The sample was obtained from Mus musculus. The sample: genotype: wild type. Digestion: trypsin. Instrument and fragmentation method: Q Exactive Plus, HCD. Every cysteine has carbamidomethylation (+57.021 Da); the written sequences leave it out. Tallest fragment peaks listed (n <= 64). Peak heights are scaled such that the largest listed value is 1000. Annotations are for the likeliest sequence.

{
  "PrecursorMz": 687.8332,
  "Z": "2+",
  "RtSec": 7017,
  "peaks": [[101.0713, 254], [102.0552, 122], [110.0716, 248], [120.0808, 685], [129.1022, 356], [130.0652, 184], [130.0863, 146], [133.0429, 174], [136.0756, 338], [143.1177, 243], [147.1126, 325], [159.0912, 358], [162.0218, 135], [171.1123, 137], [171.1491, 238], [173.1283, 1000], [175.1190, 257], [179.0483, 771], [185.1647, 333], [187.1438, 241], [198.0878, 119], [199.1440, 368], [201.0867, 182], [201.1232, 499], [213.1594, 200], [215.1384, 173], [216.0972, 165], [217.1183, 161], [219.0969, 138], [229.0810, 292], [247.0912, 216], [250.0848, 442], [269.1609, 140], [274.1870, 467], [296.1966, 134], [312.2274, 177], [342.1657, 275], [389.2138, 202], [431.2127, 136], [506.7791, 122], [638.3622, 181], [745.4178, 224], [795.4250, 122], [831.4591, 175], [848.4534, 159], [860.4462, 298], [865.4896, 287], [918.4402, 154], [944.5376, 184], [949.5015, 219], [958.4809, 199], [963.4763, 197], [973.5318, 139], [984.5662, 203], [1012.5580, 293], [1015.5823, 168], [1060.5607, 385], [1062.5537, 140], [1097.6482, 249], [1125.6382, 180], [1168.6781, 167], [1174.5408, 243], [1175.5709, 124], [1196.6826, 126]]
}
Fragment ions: 120.0808 = imm(F), 129.1022 = y1-H2O, 130.0863 = y1-NH3, 133.0429 = imm(C(cam)), 136.0756 = imm(Y), 147.1126 = y1, 173.1283 = a2, 201.1232 = b2, 958.4809 = y7, 1174.5408 = y9
Proposed peptides:
* TVTDFCYLLDK [fairly confident, 90%]
Formula: C62H95N13O20S
Precursor mass error: -1.3 ppm
Explained intensity: 25%
Bonds covered: 3 of 10
From protein: Protein SCAI (Scai, Q8C8N2)
Location: 58-68
Protein's organism: Mus musculus
Observed mass: 1373.652 Da